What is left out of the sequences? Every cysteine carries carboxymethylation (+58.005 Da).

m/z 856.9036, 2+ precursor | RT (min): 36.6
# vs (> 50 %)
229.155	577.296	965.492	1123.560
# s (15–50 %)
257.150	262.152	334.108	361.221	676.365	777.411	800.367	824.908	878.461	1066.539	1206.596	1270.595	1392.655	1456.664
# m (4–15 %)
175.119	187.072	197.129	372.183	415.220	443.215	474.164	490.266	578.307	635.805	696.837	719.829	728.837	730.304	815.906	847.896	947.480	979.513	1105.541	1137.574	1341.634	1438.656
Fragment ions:
175.119  y1
262.152  y2
361.221  y3
490.266  y4
577.296  y5
676.365  y6
777.411  y7
878.461  y8
965.492  y9
1066.539  y10
1123.560  y11
1270.595  y12
635.805  y12++
1341.634  y13
1456.664  y14
728.837  y14++
800.367  y15++
257.150  b2
443.215  b4
947.480  y9-H2O
1206.596  y12-CH4SO
1438.656  y14-H2O
696.837  y14-CH4SO++
719.829  y14-H2O++
730.304  b7-H2O
229.155  a2
415.220  a4
824.908  precursor-CH4SO++
847.896  precursor-H2O++
187.072  int(DA)
334.108  int(DAM(ox))
Match: LE(me)DAM(ox)GTSTTVSEVSR, probability 90%
Modifications: methylation on E2 and oxidation on M5
Chemical formula: C68H117N19O30S
Calculated monoisotopic mass: 1711.7934 Da
Matched intensity: 89%
Cleavages seen: 15 of 15
Organism: Mytilus edulis

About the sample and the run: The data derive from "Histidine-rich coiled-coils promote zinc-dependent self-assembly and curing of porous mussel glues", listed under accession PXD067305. The specimen is from Mytilus edulis. Digestion protease: trypsin. The instrument was Orbitrap Fusion.